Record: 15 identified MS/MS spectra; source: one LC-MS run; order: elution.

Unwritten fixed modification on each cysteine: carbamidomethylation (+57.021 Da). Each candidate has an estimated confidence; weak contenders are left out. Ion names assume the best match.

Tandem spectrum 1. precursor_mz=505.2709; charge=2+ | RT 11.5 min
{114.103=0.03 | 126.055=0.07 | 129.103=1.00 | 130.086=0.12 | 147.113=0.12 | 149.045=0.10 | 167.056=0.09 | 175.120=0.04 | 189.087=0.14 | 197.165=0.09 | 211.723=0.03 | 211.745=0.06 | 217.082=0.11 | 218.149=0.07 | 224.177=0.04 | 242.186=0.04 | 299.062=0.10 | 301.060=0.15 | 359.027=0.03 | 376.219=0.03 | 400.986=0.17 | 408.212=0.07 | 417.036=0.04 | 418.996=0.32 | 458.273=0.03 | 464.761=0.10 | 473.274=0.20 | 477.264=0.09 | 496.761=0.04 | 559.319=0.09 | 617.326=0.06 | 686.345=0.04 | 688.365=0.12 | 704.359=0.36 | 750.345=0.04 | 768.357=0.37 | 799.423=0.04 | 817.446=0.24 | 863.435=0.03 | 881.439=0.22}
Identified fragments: {"y1-H2O": 129.103, "y8": 768.357, "y8-CH4SO": 704.359, "y9-CH4SO": 817.446, "y9": 881.439, "p-CH4SO++": 473.274, "y1": 147.113, "y1-NH3": 130.086, "y5": 477.264, "y2": 218.149, "y7-CH4SO": 617.326, "p-NH3++": 496.761, "y8-H2O": 750.345, "b2-H2O": 224.177, "b2": 242.186, "b9": 863.435, "y4": 376.219}
Top hit: KLSGM(+15.99)TGTAK (confidence 0.99)
Modifications: oxidation on M5 | Elemental formula: C41H76N12O15S | Calculated monoisotopic mass: 1008.5274 Da | Bond coverage: 6 of 9 | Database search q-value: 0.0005 | Order not shown by the fragments: S3-M5, G7-T8

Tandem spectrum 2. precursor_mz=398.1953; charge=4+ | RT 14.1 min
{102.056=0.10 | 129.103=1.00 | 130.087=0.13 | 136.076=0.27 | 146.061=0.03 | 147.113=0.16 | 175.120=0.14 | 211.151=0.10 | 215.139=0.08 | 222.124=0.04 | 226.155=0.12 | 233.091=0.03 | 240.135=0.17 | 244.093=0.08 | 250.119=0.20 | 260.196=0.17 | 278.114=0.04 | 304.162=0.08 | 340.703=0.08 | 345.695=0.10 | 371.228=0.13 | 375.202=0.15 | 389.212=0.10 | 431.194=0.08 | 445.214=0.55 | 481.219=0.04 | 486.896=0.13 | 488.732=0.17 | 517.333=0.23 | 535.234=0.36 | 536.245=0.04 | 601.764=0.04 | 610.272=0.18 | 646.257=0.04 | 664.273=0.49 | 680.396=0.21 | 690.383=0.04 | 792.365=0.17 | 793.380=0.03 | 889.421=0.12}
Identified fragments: {"y7++": 445.214, "y5": 664.273, "y4": 535.234, "y10++": 610.272, "y6": 792.365, "y8++": 488.732, "y3": 375.202, "y1": 175.120, "b3": 371.228, "y7": 889.421, "int. PK": 226.155, "Imm-E": 102.056, "a2": 215.139, "y2": 304.162, "int. NE": 244.093, "y5-H2O": 646.257, "y10-NH3++": 601.764}
Top hit: LEKNESPKECAER (confidence 0.99)
Modifications: only the fixed ones | Elemental formula: C64H108N20O25S | Calculated monoisotopic mass: 1588.7515 Da | Bond coverage: 9 of 12 | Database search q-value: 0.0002 | Organism: Clostridioides difficile | Order not shown by the fragments: L1-K3, N4-E5

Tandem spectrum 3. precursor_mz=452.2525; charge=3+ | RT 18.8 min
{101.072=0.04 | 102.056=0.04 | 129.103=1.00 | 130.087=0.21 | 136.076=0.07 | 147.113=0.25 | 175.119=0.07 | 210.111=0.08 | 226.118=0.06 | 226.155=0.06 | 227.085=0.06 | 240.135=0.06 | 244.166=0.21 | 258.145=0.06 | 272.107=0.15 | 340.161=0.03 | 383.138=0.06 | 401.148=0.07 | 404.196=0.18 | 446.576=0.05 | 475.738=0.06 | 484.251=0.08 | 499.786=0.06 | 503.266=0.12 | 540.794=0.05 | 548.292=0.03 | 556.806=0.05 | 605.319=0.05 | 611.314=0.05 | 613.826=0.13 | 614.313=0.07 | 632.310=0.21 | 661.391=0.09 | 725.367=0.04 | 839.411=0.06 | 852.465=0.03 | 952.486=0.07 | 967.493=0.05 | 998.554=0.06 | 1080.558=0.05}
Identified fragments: {"y1-H2O": 129.103, "y1": 147.113, "y1-NH3": 130.087, "y10++": 613.826, "b8++": 484.251, "y8++": 499.786, "b8-NH3++": 475.738, "y8": 998.554, "b2-NH3": 226.118, "y2-NH3": 258.145, "p-NH3+++": 446.576, "int. PDRIE": 611.314, "y9++": 556.806, "b9++": 540.794, "b8": 967.493, "y10-NH3++": 605.319, "b6": 725.367, "Imm-E": 102.056, "Imm-Q": 101.072, "b3-NH3": 340.161, "y9-NH3++": 548.292}
Top hit: KNNPDRIELQK (confidence 0.99)
Modifications: none | Elemental formula: C57H99N19O19 | Calculated monoisotopic mass: 1353.7365 Da | Bond coverage: 7 of 10 | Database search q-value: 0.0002 | Organism: Clostridioides difficile | Order not shown by the fragments: P4-R6, I7-E8

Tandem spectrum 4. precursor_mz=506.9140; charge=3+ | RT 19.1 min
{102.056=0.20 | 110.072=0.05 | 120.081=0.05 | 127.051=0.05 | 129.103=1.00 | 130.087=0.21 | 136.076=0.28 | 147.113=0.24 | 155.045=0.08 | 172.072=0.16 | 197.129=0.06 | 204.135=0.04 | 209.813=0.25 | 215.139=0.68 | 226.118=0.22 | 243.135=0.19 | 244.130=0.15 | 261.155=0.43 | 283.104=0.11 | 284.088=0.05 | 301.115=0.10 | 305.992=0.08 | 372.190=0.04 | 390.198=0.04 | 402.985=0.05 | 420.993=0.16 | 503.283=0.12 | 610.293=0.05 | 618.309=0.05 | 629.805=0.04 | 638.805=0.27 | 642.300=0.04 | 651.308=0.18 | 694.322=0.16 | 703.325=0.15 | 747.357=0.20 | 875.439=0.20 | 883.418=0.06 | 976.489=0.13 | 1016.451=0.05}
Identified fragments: {"y1-H2O": 129.103, "a2": 215.139, "y2": 261.155, "y11++": 638.805, "y1": 147.113, "y1-NH3": 130.087, "Imm-E": 102.056, "y6": 747.357, "y7": 875.439, "b2": 243.135, "int. GN": 172.072, "y12-H2O++": 694.322, "y12++": 703.325, "y2-NH3": 244.130, "y8": 976.489, "y4": 503.283, "int. EGN-H2O": 283.104, "int. EGN": 301.115, "b8-H2O": 883.418, "y5": 618.309, "b9": 1016.451, "y10++": 610.293, "y3": 390.198, "y3-H2O": 372.190}
Top hit: LEGNETKEDLENK (confidence 0.99)
Modifications: none | Elemental formula: C62H103N17O27 | Calculated monoisotopic mass: 1517.7209 Da | Bond coverage: 11 of 12 | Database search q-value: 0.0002 | Organism: Clostridioides difficile | Order not shown by the fragments: N4-E5

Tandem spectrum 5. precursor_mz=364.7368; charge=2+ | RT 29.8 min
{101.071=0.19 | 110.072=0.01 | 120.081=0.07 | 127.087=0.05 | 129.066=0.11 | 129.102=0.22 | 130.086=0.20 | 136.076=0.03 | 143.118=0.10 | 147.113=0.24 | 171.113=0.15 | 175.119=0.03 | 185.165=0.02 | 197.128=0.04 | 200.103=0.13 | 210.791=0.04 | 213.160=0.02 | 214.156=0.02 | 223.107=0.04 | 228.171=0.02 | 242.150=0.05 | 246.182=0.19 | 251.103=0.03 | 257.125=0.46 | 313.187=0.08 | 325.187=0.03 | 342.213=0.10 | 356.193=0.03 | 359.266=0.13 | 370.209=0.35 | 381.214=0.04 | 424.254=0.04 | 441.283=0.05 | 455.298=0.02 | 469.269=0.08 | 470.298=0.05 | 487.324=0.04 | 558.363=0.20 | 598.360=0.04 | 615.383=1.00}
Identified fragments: {"y6": 615.383, "int. GAQ": 257.125, "b4": 370.209, "y1": 147.113, "y1-H2O": 129.102, "y5": 558.363, "y1-NH3": 130.086, "Imm-Q": 101.071, "y2": 246.182, "b2": 171.113, "y3": 359.266, "int. AQ": 200.103, "int. GA": 129.066, "a2": 143.118, "a4": 342.213, "int. AQI": 313.187, "y4-NH3": 470.298, "b3": 242.150, "y6-NH3": 598.360, "y4": 487.324, "y2-H2O": 228.171, "int. IV-CO": 185.165, "a3": 214.156, "int. IV": 213.160}
Top hit: LGAQIVK (confidence 0.99)
Modifications: none | Elemental formula: C33H61N9O9 | Calculated monoisotopic mass: 727.4592 Da | Bond coverage: 6 of 6 | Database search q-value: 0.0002 | Organism: Clostridioides difficile | Order not shown by the fragments: none

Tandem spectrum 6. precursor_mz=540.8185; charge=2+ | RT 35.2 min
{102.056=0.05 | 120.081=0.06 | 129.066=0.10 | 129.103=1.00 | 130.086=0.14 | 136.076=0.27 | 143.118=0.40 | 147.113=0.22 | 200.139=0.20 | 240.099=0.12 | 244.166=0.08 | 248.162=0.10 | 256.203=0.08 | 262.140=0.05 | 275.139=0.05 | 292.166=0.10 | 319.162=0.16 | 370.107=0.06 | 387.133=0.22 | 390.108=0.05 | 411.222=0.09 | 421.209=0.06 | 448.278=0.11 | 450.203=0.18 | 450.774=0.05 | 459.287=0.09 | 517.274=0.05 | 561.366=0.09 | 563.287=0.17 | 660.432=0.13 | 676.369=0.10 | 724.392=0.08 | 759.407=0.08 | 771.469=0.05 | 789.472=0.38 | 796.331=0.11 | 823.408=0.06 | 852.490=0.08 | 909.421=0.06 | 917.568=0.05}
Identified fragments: {"y1-H2O": 129.103, "y7": 789.472, "Imm-Y": 136.076, "y1": 147.113, "y1-NH3": 130.086, "y6": 660.432, "y4": 448.278, "b2": 292.166, "y2": 248.162, "y5": 561.366, "y8++": 459.287, "b3": 421.209, "y7-H2O": 771.469, "y8": 917.568, "Imm-E": 102.056, "y8-NH3++": 450.774, "b2-NH3": 275.139}
Top hit: YKEVISITK (confidence 0.99)
Modifications: none | Elemental formula: C50H85N11O15 | Calculated monoisotopic mass: 1079.6227 Da | Bond coverage: 7 of 8 | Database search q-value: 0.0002 | Organism: Clostridioides difficile | Order not shown by the fragments: S6-I7

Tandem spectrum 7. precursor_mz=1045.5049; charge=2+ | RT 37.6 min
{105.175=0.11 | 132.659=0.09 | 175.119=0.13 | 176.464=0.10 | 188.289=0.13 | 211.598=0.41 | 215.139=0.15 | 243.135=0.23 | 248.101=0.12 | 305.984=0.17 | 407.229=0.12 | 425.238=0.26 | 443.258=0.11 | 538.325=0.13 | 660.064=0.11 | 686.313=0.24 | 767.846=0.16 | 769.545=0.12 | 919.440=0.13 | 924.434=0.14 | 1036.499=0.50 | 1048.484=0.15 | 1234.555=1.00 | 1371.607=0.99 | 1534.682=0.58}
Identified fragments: {"y11": 1234.555, "y12": 1371.607, "y13": 1534.682, "p-H2O++": 1036.499, "b4-H2O": 425.238, "y12++": 686.313, "b2": 243.135, "y13++": 767.846, "a2": 215.139, "y9": 1048.484, "y16++": 924.434, "b5-H2O": 538.325, "y1": 175.119, "y8": 919.440, "b4": 443.258}
Top hit: EIVTLYHGEESAKEAEER (confidence 0.90)
Modifications: none | Elemental formula: C89H140N24O34 | Calculated monoisotopic mass: 2088.9964 Da | Bond coverage: 8 of 17 | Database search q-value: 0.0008 | Organism: Clostridioides difficile | Order not shown by the fragments: E1-I2, V3-T4, G8-E9, S11-E17

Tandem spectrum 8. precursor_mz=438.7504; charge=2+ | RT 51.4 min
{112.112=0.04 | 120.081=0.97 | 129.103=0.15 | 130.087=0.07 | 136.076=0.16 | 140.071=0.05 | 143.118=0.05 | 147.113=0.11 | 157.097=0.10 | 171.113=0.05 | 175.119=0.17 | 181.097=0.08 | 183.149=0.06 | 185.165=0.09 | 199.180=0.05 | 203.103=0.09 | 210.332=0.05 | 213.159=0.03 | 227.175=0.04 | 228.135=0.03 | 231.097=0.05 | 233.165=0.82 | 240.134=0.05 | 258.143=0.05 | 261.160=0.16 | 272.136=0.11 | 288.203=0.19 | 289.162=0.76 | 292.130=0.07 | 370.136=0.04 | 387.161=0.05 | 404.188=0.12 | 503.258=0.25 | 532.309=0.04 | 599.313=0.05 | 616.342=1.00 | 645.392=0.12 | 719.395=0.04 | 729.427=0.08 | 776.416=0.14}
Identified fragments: {"y5": 616.342, "Imm-F": 120.081, "a2": 233.165, "y2": 289.162, "y4": 503.258, "y1": 175.119, "b2": 261.160, "y3": 404.188, "y2-NH3": 272.136, "int. LV-CO": 185.165, "y6": 729.427, "y3-NH3": 387.161, "y5-NH3": 599.313, "int. IL-CO": 199.180, "int. IL": 227.175, "int. LV": 213.159}
Top hit: FILVDNR (confidence 0.99)
Modifications: none | Elemental formula: C40H65N11O11 | Calculated monoisotopic mass: 875.4865 Da | Bond coverage: 6 of 6 | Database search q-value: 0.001 | Organism: Clostridioides difficile | Order not shown by the fragments: none

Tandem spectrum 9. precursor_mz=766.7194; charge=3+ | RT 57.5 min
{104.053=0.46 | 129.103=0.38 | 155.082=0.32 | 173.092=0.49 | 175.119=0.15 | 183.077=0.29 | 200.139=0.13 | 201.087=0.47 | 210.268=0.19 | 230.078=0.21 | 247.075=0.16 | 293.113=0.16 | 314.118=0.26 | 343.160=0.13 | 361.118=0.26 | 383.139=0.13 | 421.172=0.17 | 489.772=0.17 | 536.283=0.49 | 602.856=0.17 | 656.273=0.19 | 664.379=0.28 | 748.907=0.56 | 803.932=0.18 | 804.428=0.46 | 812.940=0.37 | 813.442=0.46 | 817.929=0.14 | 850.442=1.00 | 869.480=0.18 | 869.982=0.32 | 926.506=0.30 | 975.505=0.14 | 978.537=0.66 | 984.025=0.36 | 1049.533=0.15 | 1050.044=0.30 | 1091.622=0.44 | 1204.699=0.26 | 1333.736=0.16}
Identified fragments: {"y7": 850.442, "y8": 978.537, "y12++": 748.907, "y4": 536.283, "a2": 173.092, "b2": 201.087, "Imm-M": 104.053, "y13++ M+1": 813.442, "y13-NH3++": 804.428, "y9": 1091.622, "y13++": 812.940, "y14++ M+1": 869.982, "y17++ M+1": 1050.044, "y15++": 926.506, "b2-H2O": 183.077, "y5": 664.379, "int. MDN": 361.118, "b3-H2O": 314.118, "y10": 1204.699, "int. DN": 230.078, "b6-H2O": 656.273, "y13-H2O++": 803.932, "y14++": 869.480, "y10++": 602.856, "int. QYE": 421.172, "y8++": 489.772, "int. YE": 293.113, "y11": 1333.736, "int. MD": 247.075, "y17++": 1049.533, "y1": 175.119, "y16-NH3++": 975.505, "int. DNI": 343.160}
Top hit: EAMDNIQYEIIKGEKPTYR (confidence 0.99)
Modifications: none | Elemental formula: C101H160N26O33S | Calculated monoisotopic mass: 2297.1362 Da | Bond coverage: 13 of 18 | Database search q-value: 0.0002 | Organism: Clostridioides difficile | Order not shown by the fragments: E1-A2, M3-D4, G13-E14, P16-Y18

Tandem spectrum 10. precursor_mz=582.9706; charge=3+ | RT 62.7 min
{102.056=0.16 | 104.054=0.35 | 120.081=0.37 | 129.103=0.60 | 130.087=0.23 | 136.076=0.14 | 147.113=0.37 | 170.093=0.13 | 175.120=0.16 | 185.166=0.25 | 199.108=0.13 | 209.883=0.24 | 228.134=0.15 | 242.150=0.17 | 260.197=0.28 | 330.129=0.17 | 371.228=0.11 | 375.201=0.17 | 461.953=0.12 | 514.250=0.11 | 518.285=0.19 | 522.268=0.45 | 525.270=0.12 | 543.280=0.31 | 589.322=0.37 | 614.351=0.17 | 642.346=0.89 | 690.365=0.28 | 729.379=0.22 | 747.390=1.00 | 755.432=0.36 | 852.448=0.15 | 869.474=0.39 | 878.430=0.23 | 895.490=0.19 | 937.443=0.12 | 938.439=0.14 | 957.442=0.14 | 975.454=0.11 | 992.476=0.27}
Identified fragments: {"y7": 747.390, "b6": 642.346, "y1-H2O": 129.103, "b8": 869.474, "y1": 147.113, "y5": 589.322, "b7": 755.432, "Imm-M": 104.054, "b5": 543.280, "y2": 260.197, "y6": 690.365, "y9": 992.476, "y1-NH3": 130.087, "y8": 878.430, "y7-H2O": 729.379, "y4": 518.285, "a6": 614.351, "int. DDV": 330.129, "Imm-E": 102.056, "int. LN": 228.134, "b8-NH3": 852.448, "b5-H2O": 525.270, "y3-H2O": 371.228, "y9-NH3": 975.454}
Top hit: KLADDVLNMGTAEEIK (confidence 0.99)
Modifications: none | Elemental formula: C74H127N19O27S | Calculated monoisotopic mass: 1745.8870 Da | Bond coverage: 10 of 15 | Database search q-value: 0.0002 | Organism: Clostridioides difficile | Order not shown by the fragments: K1-D5

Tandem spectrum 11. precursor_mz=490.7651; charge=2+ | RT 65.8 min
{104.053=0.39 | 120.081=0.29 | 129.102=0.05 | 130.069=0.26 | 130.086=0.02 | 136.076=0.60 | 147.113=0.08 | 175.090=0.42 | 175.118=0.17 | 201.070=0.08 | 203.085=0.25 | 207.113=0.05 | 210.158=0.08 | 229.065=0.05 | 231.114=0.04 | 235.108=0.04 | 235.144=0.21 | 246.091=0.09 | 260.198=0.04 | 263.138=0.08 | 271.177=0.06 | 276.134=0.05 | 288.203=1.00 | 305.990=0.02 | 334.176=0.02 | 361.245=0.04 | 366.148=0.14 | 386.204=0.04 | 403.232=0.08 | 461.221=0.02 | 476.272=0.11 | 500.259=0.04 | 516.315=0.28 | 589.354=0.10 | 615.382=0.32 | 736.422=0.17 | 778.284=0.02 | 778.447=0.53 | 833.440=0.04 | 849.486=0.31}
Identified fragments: {"y2": 288.203, "Imm-Y": 136.076, "y6": 778.447, "a2": 175.090, "Imm-M": 104.053, "y5": 615.382, "y7": 849.486, "y4": 516.315, "b2": 203.085, "int. YV-CO": 235.144, "y1": 175.118, "b3": 366.148, "y3": 403.232, "int. YV": 263.138, "y2-NH3": 271.177, "int. AY-CO": 207.113, "y3-NH3": 386.204, "int. AY": 235.108, "int. AYV": 334.176}
Top hit: MAYVIDLR (confidence 0.99)
Modifications: none | Elemental formula: C44H73N11O12S | Calculated monoisotopic mass: 979.5161 Da | Bond coverage: 7 of 7 | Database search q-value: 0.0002 | Organism: Clostridioides difficile | Order not shown by the fragments: none

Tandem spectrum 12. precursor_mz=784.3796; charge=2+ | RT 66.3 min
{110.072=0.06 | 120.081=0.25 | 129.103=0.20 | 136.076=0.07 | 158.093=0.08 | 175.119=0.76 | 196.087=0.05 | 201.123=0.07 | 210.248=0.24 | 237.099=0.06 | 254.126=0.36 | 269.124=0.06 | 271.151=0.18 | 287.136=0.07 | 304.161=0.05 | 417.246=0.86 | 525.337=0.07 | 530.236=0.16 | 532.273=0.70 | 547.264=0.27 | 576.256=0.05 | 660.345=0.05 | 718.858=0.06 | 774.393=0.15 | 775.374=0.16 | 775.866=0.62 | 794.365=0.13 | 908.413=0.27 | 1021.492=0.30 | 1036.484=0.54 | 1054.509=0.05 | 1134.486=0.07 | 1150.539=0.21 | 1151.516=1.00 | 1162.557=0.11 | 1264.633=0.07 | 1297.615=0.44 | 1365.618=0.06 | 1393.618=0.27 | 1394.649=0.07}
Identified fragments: {"b9": 1151.516, "y3": 417.246, "y1": 175.119, "y4": 532.273, "p-NH3++": 775.866, "b8": 1036.484, "y10": 1297.615, "b2-NH3": 254.126, "y8": 1021.492, "b4": 547.264, "y7": 908.413, "Imm-F": 120.081, "y9": 1150.539, "b2": 271.151, "b4-NH3": 530.236, "p-H2O++": 775.374, "b6": 774.393, "y6": 794.365, "y1-NH3": 158.093, "b9-NH3": 1134.486, "y2-NH3": 287.136, "y2": 304.161, "b5": 660.345, "b9++": 576.256}
Top hit: NRFEINFDDIER (confidence 0.99)
Modifications: none | Elemental formula: C68H102N20O23 | Calculated monoisotopic mass: 1566.7427 Da | Bond coverage: 9 of 11 | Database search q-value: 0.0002 | Organism: Clostridioides difficile | Order not shown by the fragments: N1-R2, F7-D8

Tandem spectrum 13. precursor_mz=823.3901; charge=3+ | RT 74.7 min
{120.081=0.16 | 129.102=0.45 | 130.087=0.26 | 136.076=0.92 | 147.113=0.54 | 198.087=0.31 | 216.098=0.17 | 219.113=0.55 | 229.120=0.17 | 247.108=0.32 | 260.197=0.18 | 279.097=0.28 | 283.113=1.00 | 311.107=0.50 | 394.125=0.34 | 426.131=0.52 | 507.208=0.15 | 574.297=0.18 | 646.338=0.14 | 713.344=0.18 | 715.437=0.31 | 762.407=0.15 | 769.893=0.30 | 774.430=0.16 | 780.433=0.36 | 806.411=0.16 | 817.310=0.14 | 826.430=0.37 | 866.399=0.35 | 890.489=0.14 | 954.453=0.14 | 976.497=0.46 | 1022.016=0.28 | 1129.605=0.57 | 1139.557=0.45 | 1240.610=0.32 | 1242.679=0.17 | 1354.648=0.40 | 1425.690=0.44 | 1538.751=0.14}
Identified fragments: {"a2": 283.113, "Imm-Y": 136.076, "y1": 147.113, "b3": 426.131, "b2": 311.107, "y8": 976.497, "y9": 1139.557, "y1-H2O": 129.102, "y12": 1425.690, "y11": 1354.648, "y14++": 826.430, "int. DYD": 394.125, "y10": 1240.610, "b2-CH4SO": 247.108, "int. NT-H2O": 198.087, "y13++": 769.893, "y17++": 1022.016, "int. YD": 279.097, "y1-NH3": 130.087, "y2": 260.197, "y12++": 713.344, "int. DI": 229.120, "int. NT": 216.098, "y6": 774.430, "int. DYDI": 507.208, "y13": 1538.751, "y5": 646.338, "b6": 817.310}
Top hit: M(+15.99)YDYDILLANTYSDKEQELK (confidence 0.99)
Modifications: oxidation on M1 | Elemental formula: C109H166N24O39S | Calculated monoisotopic mass: 2467.1465 Da | Bond coverage: 13 of 19 | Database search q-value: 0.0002 | Organism: Clostridioides difficile | Order not shown by the fragments: M1-Y2, Y4-I6, S13-D14, E16-E18

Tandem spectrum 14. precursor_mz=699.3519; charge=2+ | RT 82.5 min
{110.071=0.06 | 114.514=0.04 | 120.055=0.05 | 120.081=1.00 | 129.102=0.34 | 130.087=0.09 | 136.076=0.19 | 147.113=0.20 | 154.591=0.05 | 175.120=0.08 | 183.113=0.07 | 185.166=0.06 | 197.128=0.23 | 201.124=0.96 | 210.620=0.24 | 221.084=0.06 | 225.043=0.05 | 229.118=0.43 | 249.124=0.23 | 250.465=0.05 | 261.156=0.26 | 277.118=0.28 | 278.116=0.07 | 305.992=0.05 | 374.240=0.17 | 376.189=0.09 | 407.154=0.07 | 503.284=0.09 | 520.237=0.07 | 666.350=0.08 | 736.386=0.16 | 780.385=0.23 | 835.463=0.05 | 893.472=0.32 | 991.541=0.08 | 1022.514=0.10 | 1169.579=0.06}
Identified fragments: {"Imm-F": 120.081, "a2": 201.124, "b2": 229.118, "y1-H2O": 129.102, "y7": 893.472, "int. FE": 277.118, "y2": 261.156, "y6": 780.385, "int. FE-CO": 249.124, "y1": 147.113, "Imm-Y": 136.076, "y3": 374.240, "y8": 1022.514, "y4": 503.284, "y1-NH3": 130.087, "b3": 376.189, "y5": 666.350, "int. ELNY": 520.237, "int. NY": 278.116, "int. NYE": 407.154, "y9": 1169.579}
Top hit: DLFELNYEINK (confidence 0.99)
Modifications: none | Elemental formula: C64H96N14O21 | Calculated monoisotopic mass: 1396.6874 Da | Bond coverage: 9 of 10 | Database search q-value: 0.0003 | Organism: Clostridioides difficile | Order not shown by the fragments: D1-L2

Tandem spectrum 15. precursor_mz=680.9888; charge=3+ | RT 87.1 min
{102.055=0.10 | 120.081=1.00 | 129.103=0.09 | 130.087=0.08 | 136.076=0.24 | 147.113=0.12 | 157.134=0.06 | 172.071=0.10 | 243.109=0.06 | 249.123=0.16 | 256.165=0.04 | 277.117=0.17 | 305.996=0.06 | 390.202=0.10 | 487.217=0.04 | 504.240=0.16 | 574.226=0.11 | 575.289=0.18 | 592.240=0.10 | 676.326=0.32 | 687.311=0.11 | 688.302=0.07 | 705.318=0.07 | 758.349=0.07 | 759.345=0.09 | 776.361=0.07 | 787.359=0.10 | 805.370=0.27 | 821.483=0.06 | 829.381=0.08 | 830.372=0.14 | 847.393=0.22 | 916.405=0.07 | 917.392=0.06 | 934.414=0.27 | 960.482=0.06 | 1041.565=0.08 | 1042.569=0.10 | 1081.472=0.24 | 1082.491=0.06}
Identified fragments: {"Imm-F": 120.081, "y6": 676.326, "y8": 934.414, "y7": 805.370, "Imm-Y": 136.076, "y9": 1081.472, "b8": 847.393, "y5": 575.289, "int. FE": 277.117, "int. FE-CO": 249.123, "y4": 504.240, "b8-NH3": 830.372, "y1": 147.113, "b5-H2O": 574.226, "b6-H2O": 687.311, "y3": 390.202, "y7-H2O": 787.359, "a1": 102.055, "b5": 592.240, "y1-H2O": 129.103, "b7-NH3": 759.345, "b8-H2O": 829.381, "y1-NH3": 130.087, "b6-NH3": 688.302, "y8-H2O": 916.405, "b7-H2O": 758.349, "b6": 705.318, "b7": 776.361, "b9": 960.482, "y8-NH3": 917.392, "int. NQ": 243.109, "int. IAA": 256.165, "y4-NH3": 487.217}
Top hit: EGYNQIAAIFEETANNEK (confidence 0.99)
Modifications: none | Elemental formula: C88H133N23O33 | Calculated monoisotopic mass: 2039.9436 Da | Bond coverage: 12 of 17 | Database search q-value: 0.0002 | Organism: Clostridioides difficile | Order not shown by the fragments: E1-Q5, N16-E17

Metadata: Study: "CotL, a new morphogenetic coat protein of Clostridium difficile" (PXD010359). The sample comes from Clostridioides difficile 630. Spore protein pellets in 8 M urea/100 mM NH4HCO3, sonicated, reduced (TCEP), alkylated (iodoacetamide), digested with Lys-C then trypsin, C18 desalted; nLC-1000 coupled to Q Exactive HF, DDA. The sample: strain: 630; material: spores; extract: total spore proteins, urea 8 M. The proteins were cleaved with trypsin. The mass spectrometer used was Q Exactive HF, with HCD as the fragmentation method.